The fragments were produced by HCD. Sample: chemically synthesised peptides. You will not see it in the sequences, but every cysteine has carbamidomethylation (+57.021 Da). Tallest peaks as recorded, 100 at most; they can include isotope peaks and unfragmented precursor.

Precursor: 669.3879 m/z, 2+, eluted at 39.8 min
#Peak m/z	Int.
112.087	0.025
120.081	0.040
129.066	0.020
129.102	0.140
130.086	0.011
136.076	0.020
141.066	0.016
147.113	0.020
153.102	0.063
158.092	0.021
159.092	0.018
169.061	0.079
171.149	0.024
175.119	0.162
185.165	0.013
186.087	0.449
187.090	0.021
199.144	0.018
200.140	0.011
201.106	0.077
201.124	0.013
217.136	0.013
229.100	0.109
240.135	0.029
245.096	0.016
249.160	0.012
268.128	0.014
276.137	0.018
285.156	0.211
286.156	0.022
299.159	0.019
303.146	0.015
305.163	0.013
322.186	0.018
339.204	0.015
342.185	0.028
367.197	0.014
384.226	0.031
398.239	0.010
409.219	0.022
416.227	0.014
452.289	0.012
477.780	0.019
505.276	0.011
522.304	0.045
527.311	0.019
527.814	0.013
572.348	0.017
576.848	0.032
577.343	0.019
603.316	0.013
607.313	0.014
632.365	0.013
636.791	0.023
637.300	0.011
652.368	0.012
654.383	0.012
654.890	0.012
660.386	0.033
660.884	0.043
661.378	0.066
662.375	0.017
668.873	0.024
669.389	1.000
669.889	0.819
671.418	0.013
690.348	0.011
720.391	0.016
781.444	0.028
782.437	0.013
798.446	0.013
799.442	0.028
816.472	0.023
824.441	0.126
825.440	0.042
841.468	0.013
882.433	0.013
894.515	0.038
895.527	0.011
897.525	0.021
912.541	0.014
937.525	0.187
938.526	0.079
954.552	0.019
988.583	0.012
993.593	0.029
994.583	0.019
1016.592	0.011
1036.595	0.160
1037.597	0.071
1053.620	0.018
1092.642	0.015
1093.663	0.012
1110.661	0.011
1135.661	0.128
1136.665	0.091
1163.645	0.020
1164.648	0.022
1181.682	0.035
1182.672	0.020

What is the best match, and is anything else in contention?
GQVVLYRLSFR, very high, 99%

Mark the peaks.
669.389 is p++, 669.889 is p++ isotope, 186.087 is b2, 285.156 is b3, 937.525 is y7-NH3, 175.119 is y1, 1036.595 is y8-NH3, 1135.661 is y9-NH3, 824.441 is y6-NH3, 1136.665 is y9-NH3 isotope, 938.526 is y7-NH3 isotope, 169.061 is b2-NH3, 1037.597 is y8-NH3 isotope, 661.378 is y5-NH3, 522.304 is y4, 660.884 is p-H2O++ isotope, 825.440 is y6-NH3 isotope, 120.081 is immonium F, 660.386 is p-H2O++, 576.848 is y9++, 384.226 is b4, 799.442 is b7-NH3, 112.087 is immonium R-NH3, 171.149 is internal VV-CO, 816.472 is b7, 409.219 is y3, 286.156 is b3 isotope, 158.092 is a2, 187.090 is b2 isotope, 136.076 is immonium Y, 527.311 is y8++, 477.780 is y7++, 954.552 is y7, 199.144 is internal VV, 1053.620 is y8, 322.186 is y2, 662.375 is y5-NH3 isotope, 268.128 is b3-NH3, 367.197 is b4-NH3, 841.468 is y6, 201.124 is internal LS, 305.163 is y2-NH3, 527.814 is y8++ isotope, 632.365 is y10-NH3++, 1016.592 is b9, 505.276 is y4-NH3

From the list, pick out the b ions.
b2, b3, b4, b7 and b9.

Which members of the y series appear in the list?
y1, y2, y3, y4, y6, y7, y8 and y9.